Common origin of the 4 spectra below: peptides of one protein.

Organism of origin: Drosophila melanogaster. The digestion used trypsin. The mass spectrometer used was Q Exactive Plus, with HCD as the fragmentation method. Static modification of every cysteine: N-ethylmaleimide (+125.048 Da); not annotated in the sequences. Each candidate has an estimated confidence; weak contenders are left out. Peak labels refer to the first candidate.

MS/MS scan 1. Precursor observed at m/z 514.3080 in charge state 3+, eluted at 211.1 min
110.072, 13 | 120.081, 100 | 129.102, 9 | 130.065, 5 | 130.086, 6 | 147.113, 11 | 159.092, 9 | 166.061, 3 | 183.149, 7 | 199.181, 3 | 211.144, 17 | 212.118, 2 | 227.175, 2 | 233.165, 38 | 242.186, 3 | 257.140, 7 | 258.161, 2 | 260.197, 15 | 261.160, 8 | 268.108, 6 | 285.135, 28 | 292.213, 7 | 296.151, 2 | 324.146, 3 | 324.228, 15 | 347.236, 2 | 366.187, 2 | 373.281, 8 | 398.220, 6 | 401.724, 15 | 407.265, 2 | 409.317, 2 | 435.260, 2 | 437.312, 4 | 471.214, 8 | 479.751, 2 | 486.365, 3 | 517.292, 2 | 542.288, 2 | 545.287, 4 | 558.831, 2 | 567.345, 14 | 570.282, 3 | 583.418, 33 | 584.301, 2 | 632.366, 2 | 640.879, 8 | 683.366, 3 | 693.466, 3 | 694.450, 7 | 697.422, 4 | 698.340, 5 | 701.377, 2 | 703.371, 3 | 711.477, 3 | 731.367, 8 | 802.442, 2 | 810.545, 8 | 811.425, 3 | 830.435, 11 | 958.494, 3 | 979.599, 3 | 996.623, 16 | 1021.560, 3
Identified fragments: {"Imm-H": 110.072, "Imm-F": 120.081, "y1-H2O": 129.102, "y1-NH3": 130.086, "y1": 147.113, "Imm-W": 159.092, "internal PL-CO": 183.149, "internal LI-CO": 199.181, "internal PL": 211.144, "internal LI": 227.175, "a2": 233.165, "y2-H2O": 242.186, "internal FH-CO": 257.140, "y2": 260.197, "b2": 261.160, "internal FH": 285.135, "y5++": 292.213, "internal HW-CO": 296.151, "internal HW": 324.146, "internal PLI": 324.228, "b5++": 366.187, "y3": 373.281, "internal LFH": 398.220, "internal PLIL": 437.312, "internal FHW": 471.214, "b7++": 479.751, "y4": 486.365, "a4": 517.292, "b4": 545.287, "y9-NH3++": 558.831, "y9++": 567.345, "internal FHWV": 570.282, "y5": 583.418, "internal LFHW": 584.301, "y10++": 640.879, "y6-NH3": 694.450, "y11++": 697.422, "a5": 703.371, "y6": 711.477, "b5": 731.367, "a6": 802.442, "y7": 810.545, "b6": 830.435, "b7": 958.494, "y8-NH3": 979.599, "y8": 996.623}
Ranked matches:
* FLFHWVQPLILK: 99%

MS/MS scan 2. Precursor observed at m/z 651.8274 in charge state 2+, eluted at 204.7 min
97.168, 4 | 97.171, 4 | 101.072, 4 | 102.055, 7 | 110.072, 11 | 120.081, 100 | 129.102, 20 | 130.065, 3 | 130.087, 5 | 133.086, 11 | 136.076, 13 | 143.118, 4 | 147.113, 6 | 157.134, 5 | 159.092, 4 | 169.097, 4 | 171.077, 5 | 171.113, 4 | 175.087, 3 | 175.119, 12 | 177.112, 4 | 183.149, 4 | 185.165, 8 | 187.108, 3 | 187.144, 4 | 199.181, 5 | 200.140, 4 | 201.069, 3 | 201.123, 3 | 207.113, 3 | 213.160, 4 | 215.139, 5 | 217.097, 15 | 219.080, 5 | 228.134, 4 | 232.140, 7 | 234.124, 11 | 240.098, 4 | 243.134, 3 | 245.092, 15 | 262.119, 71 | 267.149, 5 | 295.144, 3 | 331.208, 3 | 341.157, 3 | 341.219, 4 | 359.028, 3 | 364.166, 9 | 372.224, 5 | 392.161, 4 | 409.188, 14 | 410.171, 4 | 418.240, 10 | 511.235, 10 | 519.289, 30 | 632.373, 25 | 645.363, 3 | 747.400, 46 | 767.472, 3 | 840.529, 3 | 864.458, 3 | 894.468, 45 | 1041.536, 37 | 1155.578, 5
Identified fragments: {"Imm-F": 120.081, "internal SV-H2O": 169.097, "y1": 175.119, "internal SV": 187.108, "internal IT-CO": 187.144, "internal IT": 215.139, "y2": 232.140, "a2": 234.124, "b2-NH3": 245.092, "b2": 262.119, "internal FF-CO": 267.149, "internal FF": 295.144, "y3": 331.208, "b3-NH3": 392.161, "b3": 409.188, "internal FFD": 410.171, "y4": 418.240, "y5": 519.289, "y6": 632.373, "y7": 747.400, "y8": 894.468, "y9": 1041.536, "y10": 1155.578}
Ranked matches:
* FNFFDITSVGR: 99%

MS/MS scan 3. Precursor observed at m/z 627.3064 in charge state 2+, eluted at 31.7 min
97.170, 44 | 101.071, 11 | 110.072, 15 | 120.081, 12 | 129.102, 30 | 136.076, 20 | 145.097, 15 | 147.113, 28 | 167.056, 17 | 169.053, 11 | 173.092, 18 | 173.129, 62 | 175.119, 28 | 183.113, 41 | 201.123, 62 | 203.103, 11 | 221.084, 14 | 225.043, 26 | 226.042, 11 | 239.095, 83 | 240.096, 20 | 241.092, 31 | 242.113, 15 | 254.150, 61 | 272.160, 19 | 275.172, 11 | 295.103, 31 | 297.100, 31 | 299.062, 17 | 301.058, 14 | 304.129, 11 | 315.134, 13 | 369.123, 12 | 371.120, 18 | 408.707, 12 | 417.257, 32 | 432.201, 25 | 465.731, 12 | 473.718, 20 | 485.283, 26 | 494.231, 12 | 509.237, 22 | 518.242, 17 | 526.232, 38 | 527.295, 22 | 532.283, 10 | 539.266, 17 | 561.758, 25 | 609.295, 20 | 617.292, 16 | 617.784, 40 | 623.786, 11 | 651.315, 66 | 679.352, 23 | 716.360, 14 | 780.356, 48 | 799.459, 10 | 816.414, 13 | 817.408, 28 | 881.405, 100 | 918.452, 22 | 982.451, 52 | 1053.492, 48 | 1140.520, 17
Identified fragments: {"Imm-Q": 101.071, "y1-H2O": 129.102, "internal AT-CO": 145.097, "y1": 147.113, "internal AT": 173.092, "a2": 173.129, "b2-H2O": 183.113, "b2": 201.123, "internal TT": 203.103, "b3-H2O": 254.150, "b3": 272.160, "y3": 275.172, "y8-H2O++": 432.201, "y10-H2O++": 518.242, "y11-H2O++": 561.758, "y6": 651.315, "y7-CH4SO": 716.360, "y7": 780.356, "y8-CH4SO": 817.408, "y8": 881.405, "y9-CH4SO": 918.452, "y9": 982.451, "y10": 1053.492, "y11": 1140.520}
Ranked matches:
* LSATTETM[Oxidation]QGAK: 99%

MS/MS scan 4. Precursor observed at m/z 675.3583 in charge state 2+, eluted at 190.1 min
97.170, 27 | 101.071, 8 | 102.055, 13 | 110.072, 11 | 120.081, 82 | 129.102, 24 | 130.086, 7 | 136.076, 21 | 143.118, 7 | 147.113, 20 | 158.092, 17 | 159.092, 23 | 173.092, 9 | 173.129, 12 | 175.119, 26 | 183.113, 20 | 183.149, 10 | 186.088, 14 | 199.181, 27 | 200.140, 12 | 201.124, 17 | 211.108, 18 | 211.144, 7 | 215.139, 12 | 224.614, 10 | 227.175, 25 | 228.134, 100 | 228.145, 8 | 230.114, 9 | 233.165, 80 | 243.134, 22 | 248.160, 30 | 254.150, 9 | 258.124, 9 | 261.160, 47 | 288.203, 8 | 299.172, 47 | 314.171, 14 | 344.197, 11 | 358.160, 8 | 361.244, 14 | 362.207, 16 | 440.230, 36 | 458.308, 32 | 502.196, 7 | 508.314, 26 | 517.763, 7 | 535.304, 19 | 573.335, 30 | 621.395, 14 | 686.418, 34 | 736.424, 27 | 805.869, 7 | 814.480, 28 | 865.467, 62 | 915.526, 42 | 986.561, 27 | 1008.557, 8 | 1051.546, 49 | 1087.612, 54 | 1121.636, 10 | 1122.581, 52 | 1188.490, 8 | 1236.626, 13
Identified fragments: {"Imm-E": 102.055, "Imm-F": 120.081, "y1-H2O": 129.102, "y1-NH3": 130.086, "y1": 147.113, "internal NA-CO": 158.092, "Imm-W": 159.092, "internal NA": 186.088, "a2": 200.140, "b2-NH3": 211.108, "internal IT": 215.139, "b2": 228.134, "y2": 248.160, "internal AW": 258.124, "b3": 299.172, "internal EDI": 358.160, "y3": 361.244, "internal AWED": 502.196, "y4": 508.314, "y8-NH3++": 517.763, "y5": 621.395, "y6": 736.424, "y7": 865.467, "y8": 1051.546, "y9": 1122.581, "y10": 1236.626}
Ranked matches:
* INAWEDIFITK: 99%
Looks chimeric with: LFTATQLDGLLR, 2+, precursor 674.39. Ions: y1 175.119, b2 261.160, y2 288.203, b3 362.207, y4 458.308, y5 573.335, y6 686.418, y7 814.480, y8 915.526, y9 986.561, y10 1087.612

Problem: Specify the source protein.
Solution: LD42916p (Dmel\CG7806, Q9VLP5).

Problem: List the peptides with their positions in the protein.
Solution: FLFHWVQPLILK (236-247), LSATTETMQGAK (468-479), INAWEDIFITK (483-493), FNFFDITSVGR (1008-1018).

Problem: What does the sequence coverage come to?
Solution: 46 of 1487 residues, which is 3%.